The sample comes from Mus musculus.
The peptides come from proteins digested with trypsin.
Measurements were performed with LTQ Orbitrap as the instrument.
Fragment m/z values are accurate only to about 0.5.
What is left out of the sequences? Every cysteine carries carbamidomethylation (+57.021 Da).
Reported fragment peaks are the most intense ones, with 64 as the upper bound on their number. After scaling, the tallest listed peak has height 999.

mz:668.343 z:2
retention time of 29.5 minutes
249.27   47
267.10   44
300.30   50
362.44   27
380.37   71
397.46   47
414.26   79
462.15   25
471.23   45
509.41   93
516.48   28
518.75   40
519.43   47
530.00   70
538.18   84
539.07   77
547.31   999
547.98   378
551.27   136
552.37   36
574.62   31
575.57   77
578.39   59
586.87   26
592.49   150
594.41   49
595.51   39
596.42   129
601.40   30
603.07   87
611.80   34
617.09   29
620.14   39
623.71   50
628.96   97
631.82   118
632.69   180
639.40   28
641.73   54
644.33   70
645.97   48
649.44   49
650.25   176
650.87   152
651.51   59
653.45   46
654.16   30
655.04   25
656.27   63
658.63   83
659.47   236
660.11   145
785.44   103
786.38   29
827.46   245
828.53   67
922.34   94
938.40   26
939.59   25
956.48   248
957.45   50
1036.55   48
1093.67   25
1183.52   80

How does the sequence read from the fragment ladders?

Precursor m/z 668.343 at 2+ works out to 1334.671 Da neutral mass.

The y ladder begins at 19.018 (water plus a proton) and is read from the C-terminus:
y ion 300.30: +281.28 = a gap of unknown composition
y ion 414.26: +113.96 = N
y ion 551.27: +137.01 = H
y ion 827.46: +276.19 = a gap that fits E + F, or E + M(+15.99), or L/I + Y (order open)
y ion 956.48: +129.02 = E
y ion 1093.67: +137.19 = H
Subtracting the last y ion from MH+: 242.01 = a gap that fits E + L/I, or K/Q + N (order open)

b ladder, read from the N-terminal end, beginning with a proton (1.007):
b ion 509.41: +508.40 = a gap of unknown composition
b ion 785.44: +276.03 = a gap that fits E + F, or E + M(+15.99), or L/I + Y (order open)
b ion 922.34: +136.90 = H
b ion 1036.55: +114.21 = N
b ion 1183.52: +146.97 = F
What remains between the final b ion and the whole peptide (MH+, less water)? 134.15 = a gap of unknown composition

Reading, N- to C-terminus: [242.01]HE[276.03]HNF[134.15] (unresolved stretches are given as masses).

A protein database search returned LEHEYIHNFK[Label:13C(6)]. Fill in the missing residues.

- LE: calculated 242.127, observed 242.01
- YI: calculated 276.147, observed 276.03
- K[Label:13C(6)]: calculated 134.115, observed 134.15
Its calculated mass is 1334.671 Da, and the precursor gives 1334.671.

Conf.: 99%
Fragment ions: {"300.30": "y2", "414.26": "y3", "509.41": "b4", "547.31": "y8^2", "551.27": "y4", "552.37": "y4 13C", "592.49": "b9^2", "611.80": "y9^2", "644.33": "a5", "659.47": "parent-H2O^2", "660.11": "parent-NH3^2", "785.44": "b6", "786.38": "b6 13C", "827.46": "y6", "828.53": "y6 13C", "922.34": "b7", "938.40": "y7-H2O", "956.48": "y7", "957.45": "y7 13C", "1036.55": "b8", "1093.67": "y8", "1183.52": "b9"}